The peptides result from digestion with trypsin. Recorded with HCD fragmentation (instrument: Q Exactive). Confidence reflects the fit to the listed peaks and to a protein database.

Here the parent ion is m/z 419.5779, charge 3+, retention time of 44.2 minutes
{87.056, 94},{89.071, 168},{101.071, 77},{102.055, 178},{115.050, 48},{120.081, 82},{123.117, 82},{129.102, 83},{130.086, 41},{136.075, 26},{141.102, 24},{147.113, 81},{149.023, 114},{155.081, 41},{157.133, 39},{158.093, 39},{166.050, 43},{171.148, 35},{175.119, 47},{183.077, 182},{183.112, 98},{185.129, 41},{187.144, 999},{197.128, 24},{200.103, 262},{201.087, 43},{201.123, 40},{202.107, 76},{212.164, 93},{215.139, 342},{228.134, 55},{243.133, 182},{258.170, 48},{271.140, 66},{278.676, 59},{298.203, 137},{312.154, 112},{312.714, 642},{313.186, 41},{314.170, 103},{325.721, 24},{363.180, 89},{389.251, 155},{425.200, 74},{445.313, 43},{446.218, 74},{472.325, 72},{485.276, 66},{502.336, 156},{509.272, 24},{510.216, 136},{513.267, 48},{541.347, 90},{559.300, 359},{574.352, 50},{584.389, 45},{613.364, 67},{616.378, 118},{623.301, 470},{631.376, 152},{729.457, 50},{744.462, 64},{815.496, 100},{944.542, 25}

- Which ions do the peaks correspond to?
  imm. Q = 101.071, imm. E = 102.055, y1-H2O = 129.102, y1-NH3 = 130.086, y1 = 147.113, b2-NH3 = 183.077, b2 = 200.103, b3 = 313.186, y2 = 389.251, b4-NH3 = 425.200, a5 = 485.276, y3 = 502.336, b5 = 513.267, y4-H2O = 613.364, y4 = 631.376, y5 = 744.462, y6 = 815.496, y7 = 944.542

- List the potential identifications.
  AQLEALELK(gg)K
Confidence: secure, 99%
Alternative assignments: nothing close

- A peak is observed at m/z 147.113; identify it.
  For m/z 147.113, the assignment is y1: the last residue (K), charge 1+.

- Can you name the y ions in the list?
  y1, y2, y3, y4, y5, y6 and y7.